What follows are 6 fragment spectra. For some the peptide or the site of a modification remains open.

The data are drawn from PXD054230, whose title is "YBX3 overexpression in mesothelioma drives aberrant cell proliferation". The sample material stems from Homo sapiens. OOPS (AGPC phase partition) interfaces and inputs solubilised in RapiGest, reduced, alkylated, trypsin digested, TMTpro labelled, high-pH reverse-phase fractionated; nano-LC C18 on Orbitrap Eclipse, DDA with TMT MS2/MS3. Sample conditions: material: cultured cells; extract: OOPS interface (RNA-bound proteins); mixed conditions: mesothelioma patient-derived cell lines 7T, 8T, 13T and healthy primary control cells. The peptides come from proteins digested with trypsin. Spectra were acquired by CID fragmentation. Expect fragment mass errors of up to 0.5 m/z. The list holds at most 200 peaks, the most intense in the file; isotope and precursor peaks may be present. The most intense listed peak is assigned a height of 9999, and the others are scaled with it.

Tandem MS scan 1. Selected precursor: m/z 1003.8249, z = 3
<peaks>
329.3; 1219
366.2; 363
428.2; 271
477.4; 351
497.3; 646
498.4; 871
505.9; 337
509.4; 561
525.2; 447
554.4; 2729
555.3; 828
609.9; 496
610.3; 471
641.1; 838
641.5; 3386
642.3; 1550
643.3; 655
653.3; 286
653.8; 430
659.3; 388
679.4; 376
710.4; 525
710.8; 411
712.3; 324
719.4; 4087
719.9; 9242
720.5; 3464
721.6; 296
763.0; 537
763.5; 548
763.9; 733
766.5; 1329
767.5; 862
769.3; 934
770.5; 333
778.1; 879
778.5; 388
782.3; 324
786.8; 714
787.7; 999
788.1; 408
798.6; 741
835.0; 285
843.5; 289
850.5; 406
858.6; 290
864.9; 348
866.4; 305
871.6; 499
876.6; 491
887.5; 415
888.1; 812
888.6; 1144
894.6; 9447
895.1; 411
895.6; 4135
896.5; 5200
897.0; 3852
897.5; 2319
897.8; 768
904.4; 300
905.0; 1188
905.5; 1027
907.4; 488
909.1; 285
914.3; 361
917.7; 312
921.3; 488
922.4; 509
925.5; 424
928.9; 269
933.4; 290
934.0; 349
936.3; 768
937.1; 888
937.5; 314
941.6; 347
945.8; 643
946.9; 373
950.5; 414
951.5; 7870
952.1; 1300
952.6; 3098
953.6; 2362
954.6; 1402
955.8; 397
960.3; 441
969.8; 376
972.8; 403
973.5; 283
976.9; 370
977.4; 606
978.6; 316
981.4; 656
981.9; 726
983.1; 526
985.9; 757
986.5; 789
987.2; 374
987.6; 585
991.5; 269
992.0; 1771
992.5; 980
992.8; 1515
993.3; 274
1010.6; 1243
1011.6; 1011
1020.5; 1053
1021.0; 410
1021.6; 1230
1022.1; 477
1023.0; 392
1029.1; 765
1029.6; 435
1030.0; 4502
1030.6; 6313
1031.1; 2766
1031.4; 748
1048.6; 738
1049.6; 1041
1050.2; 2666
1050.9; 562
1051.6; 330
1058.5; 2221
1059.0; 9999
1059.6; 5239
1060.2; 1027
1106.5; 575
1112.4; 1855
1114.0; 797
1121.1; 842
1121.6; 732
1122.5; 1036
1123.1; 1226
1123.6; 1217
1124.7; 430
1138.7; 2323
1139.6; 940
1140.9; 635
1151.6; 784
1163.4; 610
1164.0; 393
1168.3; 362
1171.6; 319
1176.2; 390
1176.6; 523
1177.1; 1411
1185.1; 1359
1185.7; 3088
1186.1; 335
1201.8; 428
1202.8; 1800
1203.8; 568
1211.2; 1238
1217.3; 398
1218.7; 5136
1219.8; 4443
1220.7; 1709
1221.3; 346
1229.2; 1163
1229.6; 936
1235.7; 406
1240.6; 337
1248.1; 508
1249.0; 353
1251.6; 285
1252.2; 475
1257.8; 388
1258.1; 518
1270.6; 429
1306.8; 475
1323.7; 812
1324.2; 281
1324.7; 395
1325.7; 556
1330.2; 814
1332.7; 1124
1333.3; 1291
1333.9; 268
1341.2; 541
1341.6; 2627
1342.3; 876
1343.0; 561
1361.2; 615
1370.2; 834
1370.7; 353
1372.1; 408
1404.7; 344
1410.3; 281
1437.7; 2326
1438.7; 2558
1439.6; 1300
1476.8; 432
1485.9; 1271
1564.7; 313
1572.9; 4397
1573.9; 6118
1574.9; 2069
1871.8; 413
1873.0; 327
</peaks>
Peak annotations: 329.3 (y3 +GPR); 497.3 (y5 +PA); 554.4 (y6 +G); 641.5 (y7 +S); 953.6 (y11); 1010.6 (y12 +G); 1138.7 (y13 +Q); 1437.7 (y16 +P[+15.9949]GE); 719.4 (y16 2+); 896.5 (y20 2+); 1030.0 (y23 2+ +PP[+15.9949]G); 1058.5 (y24 2+ +G); 1122.5 (y25 2+ +Q); 509.4 (b2 +[+304.2071]-GF); 766.5 (b5 +SGL); 894.6 (b6 +Q); 951.5 (b7 +G); 1048.6 (b8 +P); 1218.7 (b10 +P[+15.9949]G); 1485.9 (b13 +PP[+15.9949]G); 1572.9 (b14 +S); 1121.1 (b21 2+); 1185.1 (b23 2+ +GA); 1049.6 (y24-H2O 2+); 555.3 (y6 isotope); 642.3 (y7 isotope); 954.6 (y11 isotope); 1011.6 (y12 isotope); 1139.6 (y13 isotope); 1219.8 (b10 isotope); 1438.7 (y16 isotope)
Suggested sequence: [+304.2071]-GFSGLQGPP[+15.9949]GPP[+15.9949]GSP[+15.9949]GEQGPSGASGPAGPR (70%)

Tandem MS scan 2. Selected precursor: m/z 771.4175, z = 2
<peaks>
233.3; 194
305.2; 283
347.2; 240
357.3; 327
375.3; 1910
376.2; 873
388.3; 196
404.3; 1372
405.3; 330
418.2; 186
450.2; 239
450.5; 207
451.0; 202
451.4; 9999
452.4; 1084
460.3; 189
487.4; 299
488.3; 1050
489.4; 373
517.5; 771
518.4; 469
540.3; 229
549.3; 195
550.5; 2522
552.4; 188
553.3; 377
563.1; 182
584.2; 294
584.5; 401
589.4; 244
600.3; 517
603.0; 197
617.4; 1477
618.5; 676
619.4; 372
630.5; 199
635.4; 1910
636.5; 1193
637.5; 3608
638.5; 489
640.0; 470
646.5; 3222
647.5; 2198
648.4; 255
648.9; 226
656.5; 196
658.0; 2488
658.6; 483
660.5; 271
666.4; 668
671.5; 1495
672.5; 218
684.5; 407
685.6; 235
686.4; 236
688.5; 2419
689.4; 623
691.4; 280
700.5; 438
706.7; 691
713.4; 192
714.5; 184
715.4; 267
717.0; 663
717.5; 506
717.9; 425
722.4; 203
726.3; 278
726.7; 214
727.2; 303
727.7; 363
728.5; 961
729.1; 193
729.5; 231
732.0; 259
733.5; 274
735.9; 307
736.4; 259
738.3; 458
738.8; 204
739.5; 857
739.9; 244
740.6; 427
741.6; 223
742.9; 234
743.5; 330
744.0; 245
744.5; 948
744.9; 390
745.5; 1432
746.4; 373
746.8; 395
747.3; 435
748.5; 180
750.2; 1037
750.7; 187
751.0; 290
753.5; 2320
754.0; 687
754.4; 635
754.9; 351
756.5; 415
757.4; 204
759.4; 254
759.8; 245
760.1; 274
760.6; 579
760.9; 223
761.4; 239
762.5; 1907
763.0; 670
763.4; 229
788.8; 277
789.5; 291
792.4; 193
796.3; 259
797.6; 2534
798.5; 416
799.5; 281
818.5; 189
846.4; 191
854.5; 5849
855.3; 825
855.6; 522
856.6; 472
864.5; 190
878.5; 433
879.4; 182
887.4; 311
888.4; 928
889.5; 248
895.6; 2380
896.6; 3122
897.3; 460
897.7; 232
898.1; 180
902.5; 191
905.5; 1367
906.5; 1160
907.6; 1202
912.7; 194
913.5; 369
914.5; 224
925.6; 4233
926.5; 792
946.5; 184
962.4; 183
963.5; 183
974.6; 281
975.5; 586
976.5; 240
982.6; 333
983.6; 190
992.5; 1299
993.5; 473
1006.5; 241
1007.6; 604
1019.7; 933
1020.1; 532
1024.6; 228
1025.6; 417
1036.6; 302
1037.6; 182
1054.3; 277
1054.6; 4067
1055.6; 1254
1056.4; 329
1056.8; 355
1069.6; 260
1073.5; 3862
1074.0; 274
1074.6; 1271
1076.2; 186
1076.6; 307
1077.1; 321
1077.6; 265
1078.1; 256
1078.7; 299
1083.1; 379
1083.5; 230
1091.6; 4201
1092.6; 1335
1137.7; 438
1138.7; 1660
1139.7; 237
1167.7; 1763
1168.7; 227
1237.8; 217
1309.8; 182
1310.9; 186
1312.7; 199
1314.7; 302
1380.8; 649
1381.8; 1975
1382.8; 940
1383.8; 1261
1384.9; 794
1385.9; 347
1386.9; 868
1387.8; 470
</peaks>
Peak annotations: 451.4 (y1 +K[+304.2071]); 550.5 (y2 +V); 637.5 (y3 +S); 797.6 (y4 +C[+57.0215]); 854.5 (y5 +G); 925.6 (y6 +A); 1054.6 (y7 +E); 1167.7 (y8 +I); 1314.7 (y9 +F); 658.0 (y9 2+); 375.3 (b3 +NLF); 488.3 (b4 +I); 617.4 (b5 +E); 688.5 (b6 +A); 745.5 (b7 +G); 905.5 (b8 +C[+57.0215]); 992.5 (b9 +S); 1091.6 (b10 +V); 907.6 (y6-H2O); 357.3 (b3-H2O); 600.3 (b5-NH3); 671.5 (b6-NH3); 728.5 (b7-NH3); 887.4 (b8-H2O); 888.4 (b8-NH3); 975.5 (b9-NH3); 1073.5 (b10-H2O); 347.2 (a3); 762.5 (precursor-H2O 2+); 452.4 (y1 isotope); 489.4 (b4 isotope); 618.5 (b5 isotope); 638.5 (y3 isotope); 672.5 (b6-NH3 isotope); 689.4 (b6 isotope); 746.4 (b7 isotope); 798.5 (y4 isotope); 889.5 (b8-NH3 isotope); 926.5 (y6 isotope); 976.5 (b9-NH3 isotope); 993.5 (b9 isotope); 1055.6 (y7 isotope); 1092.6 (b10 isotope); 1168.7 (y8 isotope)
Suggested sequence: NLFIEAGC[+57.0215]SVK[+304.2071] (99%)
PTMs: carbamidomethylation on C8 and a TMTpro tag on K11 | Formula: C62[13C]7H113N15[15N]2O20S | Error: -2.6 ppm | Matched intensity: 50% | Bonds covered: 9 of 10 | Organism: Homo sapiens | Order not fixed by the main ion series: N1-L2

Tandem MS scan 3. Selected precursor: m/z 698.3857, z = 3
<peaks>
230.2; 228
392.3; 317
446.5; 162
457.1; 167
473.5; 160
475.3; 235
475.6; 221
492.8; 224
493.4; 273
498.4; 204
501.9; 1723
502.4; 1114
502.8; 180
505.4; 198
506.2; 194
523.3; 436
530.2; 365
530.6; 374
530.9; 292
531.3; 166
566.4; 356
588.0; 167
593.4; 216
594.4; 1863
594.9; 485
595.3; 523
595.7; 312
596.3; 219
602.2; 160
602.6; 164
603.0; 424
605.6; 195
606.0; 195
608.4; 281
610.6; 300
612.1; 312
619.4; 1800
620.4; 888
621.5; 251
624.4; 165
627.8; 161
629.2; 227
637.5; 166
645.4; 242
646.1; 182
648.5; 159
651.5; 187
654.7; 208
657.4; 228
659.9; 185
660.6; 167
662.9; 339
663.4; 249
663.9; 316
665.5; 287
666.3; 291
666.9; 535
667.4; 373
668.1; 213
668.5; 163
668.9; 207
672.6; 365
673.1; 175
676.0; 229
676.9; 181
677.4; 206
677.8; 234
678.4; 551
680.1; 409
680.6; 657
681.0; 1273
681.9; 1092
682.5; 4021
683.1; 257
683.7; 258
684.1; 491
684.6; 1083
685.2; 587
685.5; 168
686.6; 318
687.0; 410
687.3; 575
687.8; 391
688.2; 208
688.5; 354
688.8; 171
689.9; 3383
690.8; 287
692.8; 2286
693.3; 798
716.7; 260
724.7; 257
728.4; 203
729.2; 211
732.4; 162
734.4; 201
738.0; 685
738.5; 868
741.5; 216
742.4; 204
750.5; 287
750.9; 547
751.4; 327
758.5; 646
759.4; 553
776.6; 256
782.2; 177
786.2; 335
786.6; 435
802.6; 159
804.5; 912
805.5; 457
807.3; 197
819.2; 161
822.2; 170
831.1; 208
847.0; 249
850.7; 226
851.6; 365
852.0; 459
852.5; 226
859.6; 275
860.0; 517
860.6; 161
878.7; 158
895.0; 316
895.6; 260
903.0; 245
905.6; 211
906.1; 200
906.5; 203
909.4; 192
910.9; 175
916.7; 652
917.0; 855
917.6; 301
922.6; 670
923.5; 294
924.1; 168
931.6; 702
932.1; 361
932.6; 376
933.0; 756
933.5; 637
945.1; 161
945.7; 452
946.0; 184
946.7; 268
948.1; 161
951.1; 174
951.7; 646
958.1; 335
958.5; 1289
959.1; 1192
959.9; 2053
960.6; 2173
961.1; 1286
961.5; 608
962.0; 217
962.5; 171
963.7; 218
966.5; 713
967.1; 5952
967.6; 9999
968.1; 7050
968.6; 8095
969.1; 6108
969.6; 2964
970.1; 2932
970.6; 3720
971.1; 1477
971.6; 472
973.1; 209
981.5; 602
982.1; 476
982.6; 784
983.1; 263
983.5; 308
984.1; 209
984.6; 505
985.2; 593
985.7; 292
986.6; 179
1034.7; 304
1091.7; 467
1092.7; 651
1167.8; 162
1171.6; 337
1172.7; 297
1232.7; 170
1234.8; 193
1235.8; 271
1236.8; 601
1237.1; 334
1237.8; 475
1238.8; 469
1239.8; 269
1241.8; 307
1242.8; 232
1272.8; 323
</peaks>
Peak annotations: 619.4 (y5); 501.9 (y8 2+ +NIR); 392.3 (b1 +[+304.2071]-S); 523.3 (b2 +M); 594.4 (b3 +A); 804.5 (b5 +PI); 905.6 (b6 +T); 1091.7 (b8 +GE); 959.9 (b15 2+); 692.8 (precursor-H2O 3+); 620.4 (y5 isotope); 805.5 (b5 isotope)
Suggested sequence: [+304.2071]-SMAPITGENIRPFISR (90%)
PTMs: a TMTpro tag on the N-terminus | Formula: C86[13C]7H154N24[15N]2O26S | Error: -3.4 ppm | Matched intensity: 10% | Bonds covered: 8 of 15 | Organism: Homo sapiens | Order not fixed by the main ion series: P4-I5, G7-E8, N9-R11, P12-S15

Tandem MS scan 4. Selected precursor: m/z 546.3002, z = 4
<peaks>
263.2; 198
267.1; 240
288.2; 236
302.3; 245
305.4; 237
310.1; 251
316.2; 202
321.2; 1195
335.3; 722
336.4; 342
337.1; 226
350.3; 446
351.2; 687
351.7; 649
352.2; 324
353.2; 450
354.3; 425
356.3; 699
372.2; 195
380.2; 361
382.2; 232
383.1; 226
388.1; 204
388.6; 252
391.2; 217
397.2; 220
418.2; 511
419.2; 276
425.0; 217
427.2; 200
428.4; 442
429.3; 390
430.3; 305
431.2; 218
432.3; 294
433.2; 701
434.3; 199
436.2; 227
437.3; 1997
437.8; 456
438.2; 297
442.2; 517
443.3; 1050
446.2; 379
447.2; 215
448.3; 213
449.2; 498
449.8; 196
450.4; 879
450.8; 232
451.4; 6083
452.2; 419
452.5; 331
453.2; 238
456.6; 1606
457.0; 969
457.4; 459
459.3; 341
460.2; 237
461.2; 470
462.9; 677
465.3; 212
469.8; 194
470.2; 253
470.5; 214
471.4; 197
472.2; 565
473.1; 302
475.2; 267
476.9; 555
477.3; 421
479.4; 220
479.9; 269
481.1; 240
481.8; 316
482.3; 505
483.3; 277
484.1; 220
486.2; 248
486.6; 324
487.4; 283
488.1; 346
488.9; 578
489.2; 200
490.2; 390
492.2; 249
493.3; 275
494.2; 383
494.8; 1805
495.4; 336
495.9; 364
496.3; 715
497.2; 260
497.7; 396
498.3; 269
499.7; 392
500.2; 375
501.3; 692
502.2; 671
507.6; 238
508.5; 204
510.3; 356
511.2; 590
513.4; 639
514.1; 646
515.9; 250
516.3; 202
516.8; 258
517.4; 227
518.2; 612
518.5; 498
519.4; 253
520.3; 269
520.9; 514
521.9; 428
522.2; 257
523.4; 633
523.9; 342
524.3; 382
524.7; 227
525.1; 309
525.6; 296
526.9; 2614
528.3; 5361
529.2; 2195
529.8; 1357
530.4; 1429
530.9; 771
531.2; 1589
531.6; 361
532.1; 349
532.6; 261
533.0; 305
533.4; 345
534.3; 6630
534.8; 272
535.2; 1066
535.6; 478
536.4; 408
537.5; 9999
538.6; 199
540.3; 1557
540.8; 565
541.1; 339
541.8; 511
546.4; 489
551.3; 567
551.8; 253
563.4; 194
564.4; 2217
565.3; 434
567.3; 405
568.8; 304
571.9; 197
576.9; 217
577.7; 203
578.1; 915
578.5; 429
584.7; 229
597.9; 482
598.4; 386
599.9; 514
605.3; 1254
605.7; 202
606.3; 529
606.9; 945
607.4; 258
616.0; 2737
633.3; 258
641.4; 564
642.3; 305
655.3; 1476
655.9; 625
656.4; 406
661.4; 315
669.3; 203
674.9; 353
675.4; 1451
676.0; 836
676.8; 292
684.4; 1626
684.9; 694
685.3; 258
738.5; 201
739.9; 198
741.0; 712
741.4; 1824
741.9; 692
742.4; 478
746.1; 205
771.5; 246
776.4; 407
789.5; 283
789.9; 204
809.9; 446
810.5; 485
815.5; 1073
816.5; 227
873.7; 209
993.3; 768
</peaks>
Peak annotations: 451.4 (y1 +K[+304.2071]); 564.4 (y2 +L); 437.3 (y5 2+ +GDH); 616.0 (y8 2+ +EIN[+0.9840]); 526.9 (y11 3+ +PLH); 534.3 (b2 +[+304.2071]-ND); 605.3 (b3 +A); 815.5 (b5 +PL); 655.3 (b9 2+); 540.3 (b12 3+ +GDH); 578.1 (b13 3+ +L); 606.9 (y8-H2O 2+); 452.2 (y1 isotope); 565.3 (y2 isotope)
Suggested sequence: [+304.2071]-NDAPLHEIN[+0.9840]GDHLK[+304.2071] (98%)
PTMs: a TMTpro tag on the N-terminus, deamidation on N9 and a TMTpro tag on K14 | Formula: C83[13C]14H154N22[15N]4O30 | Error: +1.9 ppm | Matched intensity: 24% | Bonds covered: 7 of 13 | Organism: Homo sapiens | Order not fixed by the main ion series: N1-D2, P4-L5, E7-N9, G10-H12

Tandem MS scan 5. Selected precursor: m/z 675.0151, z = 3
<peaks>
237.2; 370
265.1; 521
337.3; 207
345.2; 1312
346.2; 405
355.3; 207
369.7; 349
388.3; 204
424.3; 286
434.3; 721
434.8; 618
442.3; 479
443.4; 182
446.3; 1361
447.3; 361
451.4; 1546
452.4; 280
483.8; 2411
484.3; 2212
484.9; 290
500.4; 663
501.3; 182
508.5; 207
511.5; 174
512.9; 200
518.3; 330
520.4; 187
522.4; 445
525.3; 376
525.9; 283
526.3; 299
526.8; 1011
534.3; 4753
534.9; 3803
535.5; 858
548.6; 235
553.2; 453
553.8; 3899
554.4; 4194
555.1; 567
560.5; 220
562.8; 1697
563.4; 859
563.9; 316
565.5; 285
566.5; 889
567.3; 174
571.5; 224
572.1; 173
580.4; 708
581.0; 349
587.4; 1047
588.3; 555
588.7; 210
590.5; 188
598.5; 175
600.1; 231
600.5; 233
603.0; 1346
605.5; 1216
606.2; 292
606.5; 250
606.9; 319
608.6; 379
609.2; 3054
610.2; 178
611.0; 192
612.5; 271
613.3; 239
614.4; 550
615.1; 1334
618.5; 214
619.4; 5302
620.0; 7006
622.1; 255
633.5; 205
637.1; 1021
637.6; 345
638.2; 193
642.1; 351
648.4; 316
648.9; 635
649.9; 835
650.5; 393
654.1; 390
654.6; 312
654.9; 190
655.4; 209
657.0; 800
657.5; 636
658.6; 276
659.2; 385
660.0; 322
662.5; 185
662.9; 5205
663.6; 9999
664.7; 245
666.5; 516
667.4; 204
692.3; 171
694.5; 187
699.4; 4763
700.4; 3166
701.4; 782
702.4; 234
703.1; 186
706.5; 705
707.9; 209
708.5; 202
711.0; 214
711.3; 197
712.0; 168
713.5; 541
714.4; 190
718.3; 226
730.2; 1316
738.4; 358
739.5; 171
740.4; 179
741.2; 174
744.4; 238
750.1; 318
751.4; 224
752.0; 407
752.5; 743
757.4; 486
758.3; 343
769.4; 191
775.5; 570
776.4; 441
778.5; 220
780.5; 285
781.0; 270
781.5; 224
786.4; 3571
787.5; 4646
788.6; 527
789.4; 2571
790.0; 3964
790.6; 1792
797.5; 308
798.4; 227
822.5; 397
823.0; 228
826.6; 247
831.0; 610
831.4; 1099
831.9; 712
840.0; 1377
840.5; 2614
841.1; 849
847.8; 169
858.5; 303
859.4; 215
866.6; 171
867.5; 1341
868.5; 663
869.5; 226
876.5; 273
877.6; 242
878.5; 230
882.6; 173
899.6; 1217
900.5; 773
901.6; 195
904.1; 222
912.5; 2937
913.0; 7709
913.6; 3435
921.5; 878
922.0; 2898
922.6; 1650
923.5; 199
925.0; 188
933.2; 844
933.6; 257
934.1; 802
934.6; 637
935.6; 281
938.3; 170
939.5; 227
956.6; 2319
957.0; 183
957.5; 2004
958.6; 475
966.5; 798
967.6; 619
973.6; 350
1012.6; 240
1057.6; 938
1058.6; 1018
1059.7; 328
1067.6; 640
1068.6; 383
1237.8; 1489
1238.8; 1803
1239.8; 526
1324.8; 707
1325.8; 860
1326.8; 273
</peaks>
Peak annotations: 345.2 (y2 +YY); 446.3 (y3 +T); 699.4 (y6 +PGV); 786.4 (y7 +S); 899.6 (y8 +L); 956.6 (y9 +G); 1057.6 (y10 +T); 738.4 (b4); 867.5 (b5 +E); 966.5 (b6 +V); 1067.6 (b7 +T); 562.8 (b8 2+ +G); 1237.8 (b9 +L); 619.4 (b9 2+); 1324.8 (b10 +S); 662.9 (b10 2+); 789.4 (b13 2+ +PGV); 840.0 (b14 2+ +T); 921.5 (b15 2+ +Y); 553.8 (b8-H2O 2+); 912.5 (b15-H2O 2+); 447.3 (y3 isotope); 739.5 (b4 isotope); 868.5 (b5 isotope); 900.5 (y8 isotope); 967.6 (b6 isotope); 1068.6 (b7 isotope)
Suggested sequence: [+304.2071]-NTFAEVTGLSPGVTYY (90%)
PTMs: a TMTpro tag on the N-terminus | Formula: C87[13C]7H140N18[15N]2O29 | Error: -1.8 ppm | Matched intensity: 26% | Bonds covered: 10 of 15 | Organism: Homo sapiens | Order not fixed by the main ion series: N1-A4, P11-V13

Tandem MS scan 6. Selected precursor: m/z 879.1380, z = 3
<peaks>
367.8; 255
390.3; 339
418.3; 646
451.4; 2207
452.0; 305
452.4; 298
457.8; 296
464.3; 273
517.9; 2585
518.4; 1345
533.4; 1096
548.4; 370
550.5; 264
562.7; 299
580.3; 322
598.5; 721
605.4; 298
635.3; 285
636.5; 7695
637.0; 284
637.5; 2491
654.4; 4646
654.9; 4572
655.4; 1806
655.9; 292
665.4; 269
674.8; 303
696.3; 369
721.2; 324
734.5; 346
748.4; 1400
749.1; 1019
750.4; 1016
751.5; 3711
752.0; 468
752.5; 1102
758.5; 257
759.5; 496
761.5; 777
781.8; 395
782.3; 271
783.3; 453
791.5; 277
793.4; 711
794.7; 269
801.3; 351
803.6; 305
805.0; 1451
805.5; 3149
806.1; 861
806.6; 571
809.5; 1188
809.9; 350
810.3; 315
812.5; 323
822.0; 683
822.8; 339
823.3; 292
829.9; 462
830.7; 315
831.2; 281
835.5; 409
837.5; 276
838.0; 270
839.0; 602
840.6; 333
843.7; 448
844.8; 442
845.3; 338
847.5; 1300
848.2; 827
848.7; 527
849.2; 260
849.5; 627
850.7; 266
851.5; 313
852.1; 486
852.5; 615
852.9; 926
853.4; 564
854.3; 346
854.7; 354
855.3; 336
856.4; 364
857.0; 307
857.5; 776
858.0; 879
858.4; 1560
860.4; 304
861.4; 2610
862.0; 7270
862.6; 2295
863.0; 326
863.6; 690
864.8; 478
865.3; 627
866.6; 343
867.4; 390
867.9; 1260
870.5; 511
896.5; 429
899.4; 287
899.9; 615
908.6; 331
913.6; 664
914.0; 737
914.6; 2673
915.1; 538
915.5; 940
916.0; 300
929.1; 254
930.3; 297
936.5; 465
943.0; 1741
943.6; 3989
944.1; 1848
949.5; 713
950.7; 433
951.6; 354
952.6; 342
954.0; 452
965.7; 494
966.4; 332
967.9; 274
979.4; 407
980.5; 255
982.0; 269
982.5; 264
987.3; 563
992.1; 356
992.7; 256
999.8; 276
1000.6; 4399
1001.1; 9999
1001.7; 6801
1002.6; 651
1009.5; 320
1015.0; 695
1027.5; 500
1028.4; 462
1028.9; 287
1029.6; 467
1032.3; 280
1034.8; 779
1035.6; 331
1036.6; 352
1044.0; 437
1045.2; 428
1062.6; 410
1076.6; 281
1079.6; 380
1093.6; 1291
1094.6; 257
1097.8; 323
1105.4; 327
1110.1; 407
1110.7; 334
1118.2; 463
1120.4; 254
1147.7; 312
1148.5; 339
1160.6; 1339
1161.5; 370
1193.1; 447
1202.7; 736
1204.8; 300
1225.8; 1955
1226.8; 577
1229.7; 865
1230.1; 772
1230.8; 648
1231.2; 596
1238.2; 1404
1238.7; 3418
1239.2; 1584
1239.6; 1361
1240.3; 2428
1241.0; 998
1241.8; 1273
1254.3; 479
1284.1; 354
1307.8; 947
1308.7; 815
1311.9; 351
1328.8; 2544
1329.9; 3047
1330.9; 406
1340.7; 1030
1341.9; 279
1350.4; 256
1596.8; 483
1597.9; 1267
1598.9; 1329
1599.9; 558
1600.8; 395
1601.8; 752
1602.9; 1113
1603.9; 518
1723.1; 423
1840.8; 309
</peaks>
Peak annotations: 451.4 (y1 +K[+304.2071]); 636.5 (y3 +GQ); 751.5 (y4 +N[+0.9840]); 914.6 (y5 +Y); 1328.8 (y9); 1601.8 (y12 +SAD); 418.3 (b1 +[+304.2071]-I); 517.9 (b6 2+); 1307.8 (b9 +SAD); 654.4 (b9 2+); 748.4 (b11 2+ +GM); 805.0 (b12 2+ +L); 861.4 (b13 2+ +L); 943.0 (b14 2+ +Y); 1000.6 (b15 2+ +N[+0.9840]); 1308.7 (b9 isotope)
Suggested sequence: [+304.2071]-ITFRPDSADGMLLYN[+0.9840]GQK[+304.2071] (99%)
PTMs: a TMTpro tag on the N-terminus, deamidation on N15 and a TMTpro tag on K18 | Formula: C105[13C]14H189N25[15N]4O35S | Error: -1.9 ppm | Matched intensity: 22% | Bonds covered: 9 of 17 | Organism: Homo sapiens | Order not fixed by the main ion series: T2-D6, S7-D9, G10-M11, G16-Q17